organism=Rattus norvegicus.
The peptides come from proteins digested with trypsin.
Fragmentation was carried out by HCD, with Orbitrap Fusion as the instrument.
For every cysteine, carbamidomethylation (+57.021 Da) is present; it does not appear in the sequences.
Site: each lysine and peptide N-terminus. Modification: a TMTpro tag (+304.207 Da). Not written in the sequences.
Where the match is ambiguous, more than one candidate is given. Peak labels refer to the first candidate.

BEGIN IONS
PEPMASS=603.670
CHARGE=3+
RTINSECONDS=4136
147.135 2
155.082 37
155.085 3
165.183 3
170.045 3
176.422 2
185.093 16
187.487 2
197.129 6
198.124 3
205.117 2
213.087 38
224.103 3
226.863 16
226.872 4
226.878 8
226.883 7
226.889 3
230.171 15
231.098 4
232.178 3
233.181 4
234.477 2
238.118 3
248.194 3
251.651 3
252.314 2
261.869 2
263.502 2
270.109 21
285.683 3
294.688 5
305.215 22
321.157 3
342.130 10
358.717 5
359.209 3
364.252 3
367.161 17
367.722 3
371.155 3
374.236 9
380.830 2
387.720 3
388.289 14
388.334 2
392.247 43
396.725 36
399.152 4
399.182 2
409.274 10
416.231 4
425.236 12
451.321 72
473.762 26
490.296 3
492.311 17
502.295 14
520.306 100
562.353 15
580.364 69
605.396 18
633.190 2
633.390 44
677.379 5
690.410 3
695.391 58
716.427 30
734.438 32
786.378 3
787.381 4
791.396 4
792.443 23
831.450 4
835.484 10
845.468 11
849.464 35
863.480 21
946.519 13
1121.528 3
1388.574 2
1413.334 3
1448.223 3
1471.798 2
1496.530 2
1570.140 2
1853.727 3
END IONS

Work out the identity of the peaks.
y1: 451.321
y2: 580.364
y3: 695.391
y4: 792.443
y4^2+: 396.725
y5: 849.464
y5^2+: 425.236
y6: 946.519
y6^2+: 473.762
b1: 392.247
b2: 520.306
b3: 633.390
b4: 734.438
b5: 863.480
y2-H2O: 562.353
y3-H2O: 677.379
y4-H2O^2+: 387.720
y5-H2O: 831.450
y5-H2O^2+: 416.231
b2-H2O: 502.295
b4-H2O: 716.427
b5-H2O: 845.468
a1: 364.252
a2: 492.311
a3: 605.396
a5: 835.484
int(PG): 155.082
int(PD-CO): 185.093
int(PD): 213.087
int(TE): 231.098
int(GPD): 270.109
int(PDE): 342.130
int(PGPD): 367.161
int(GPDE): 399.152
intact tag: 305.215

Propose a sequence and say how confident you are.
SQITEPGPDEK
Reliability: 0.99
Not ruled out: none found

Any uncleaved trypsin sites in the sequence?
Zero missed sites.